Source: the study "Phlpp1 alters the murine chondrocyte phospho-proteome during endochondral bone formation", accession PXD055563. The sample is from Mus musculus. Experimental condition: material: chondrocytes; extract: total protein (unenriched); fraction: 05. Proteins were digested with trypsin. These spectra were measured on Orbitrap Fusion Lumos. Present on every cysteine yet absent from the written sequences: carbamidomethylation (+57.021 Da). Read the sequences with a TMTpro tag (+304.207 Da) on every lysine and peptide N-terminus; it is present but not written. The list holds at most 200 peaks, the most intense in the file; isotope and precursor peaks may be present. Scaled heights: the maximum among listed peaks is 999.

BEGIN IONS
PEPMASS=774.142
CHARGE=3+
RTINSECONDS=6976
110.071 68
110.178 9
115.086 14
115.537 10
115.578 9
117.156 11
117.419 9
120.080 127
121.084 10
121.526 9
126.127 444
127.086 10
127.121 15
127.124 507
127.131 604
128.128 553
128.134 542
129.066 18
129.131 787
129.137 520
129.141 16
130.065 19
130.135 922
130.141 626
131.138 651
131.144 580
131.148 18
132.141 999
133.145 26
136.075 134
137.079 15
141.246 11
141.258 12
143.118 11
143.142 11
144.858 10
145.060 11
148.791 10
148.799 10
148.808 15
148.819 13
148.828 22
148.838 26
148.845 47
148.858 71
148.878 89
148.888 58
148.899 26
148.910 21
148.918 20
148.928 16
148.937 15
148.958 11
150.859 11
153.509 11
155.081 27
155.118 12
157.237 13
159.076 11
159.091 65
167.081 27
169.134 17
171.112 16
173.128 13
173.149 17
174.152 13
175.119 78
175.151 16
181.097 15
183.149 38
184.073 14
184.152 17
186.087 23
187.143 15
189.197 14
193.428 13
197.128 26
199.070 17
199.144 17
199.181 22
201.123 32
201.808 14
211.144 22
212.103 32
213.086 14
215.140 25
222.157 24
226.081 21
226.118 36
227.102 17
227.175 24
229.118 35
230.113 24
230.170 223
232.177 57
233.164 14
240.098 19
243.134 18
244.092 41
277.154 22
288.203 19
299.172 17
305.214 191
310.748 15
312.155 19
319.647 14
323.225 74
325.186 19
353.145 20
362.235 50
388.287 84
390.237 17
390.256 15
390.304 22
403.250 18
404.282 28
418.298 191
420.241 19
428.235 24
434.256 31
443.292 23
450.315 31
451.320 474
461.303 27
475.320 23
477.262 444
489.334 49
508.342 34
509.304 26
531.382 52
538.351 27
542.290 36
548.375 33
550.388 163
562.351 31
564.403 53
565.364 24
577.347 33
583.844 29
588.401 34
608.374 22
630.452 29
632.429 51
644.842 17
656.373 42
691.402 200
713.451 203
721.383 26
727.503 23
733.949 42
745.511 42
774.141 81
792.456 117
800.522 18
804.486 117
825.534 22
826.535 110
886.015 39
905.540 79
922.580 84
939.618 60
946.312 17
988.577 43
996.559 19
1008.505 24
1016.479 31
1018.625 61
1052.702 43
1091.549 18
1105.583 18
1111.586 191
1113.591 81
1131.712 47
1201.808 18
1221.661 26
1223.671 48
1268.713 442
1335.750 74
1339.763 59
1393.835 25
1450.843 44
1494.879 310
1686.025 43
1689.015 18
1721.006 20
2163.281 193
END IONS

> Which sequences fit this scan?
GDPFKDIILYVK
Confidence: very high, 99%

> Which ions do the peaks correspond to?
  451.32 y1
  550.39 y2
  713.45 y3
  826.54 y4
  939.62 y5
  1052.70 y6
  800.52 y8^2
  922.58 y10^2
  362.24 b1
  477.26 b2
  721.38 b4
  577.35 b5^2
  1268.71 b6
  691.40 b7^2
  1494.88 b8
  804.49 b9^2
  886.02 b10^2
  774.14 precursor^3
  199.18 int II-CO
  201.12 int DI-CO
  213.09 int DP
  227.18 int II
  229.12 int DI
  277.15 int LY
  390.24 int ILY
  792.46 int DPFK
  905.54 int PFKDI
  1018.63 int PFKDII
  120.08 immonium F
  136.08 immonium Y
  305.21 whole tag
  126.13 reporter ion
  127.12 reporter ion
  127.12 reporter ion
  127.13 reporter ion
  128.13 reporter ion
  128.13 reporter ion
  129.13 reporter ion
  129.14 reporter ion
  129.14 reporter ion
  130.14 reporter ion
  130.14 reporter ion
  131.14 reporter ion
  131.14 reporter ion
  131.15 reporter ion
  132.14 reporter ion
  133.15 reporter ion
  121.08 immonium F iso1
  137.08 immonium Y iso1

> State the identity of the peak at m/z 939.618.
m/z: 939.618 | Ion: y5 | Description: the last 5 residues (ILYVK), charge 1+

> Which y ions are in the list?
y1, y2, y3, y4, y5, y6, y8 and y10.

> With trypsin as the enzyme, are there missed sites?
n = 1; after K5.

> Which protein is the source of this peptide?
eIF5-mimic protein 2 (Bzw1, Q9CQC6), residues 268 to 279.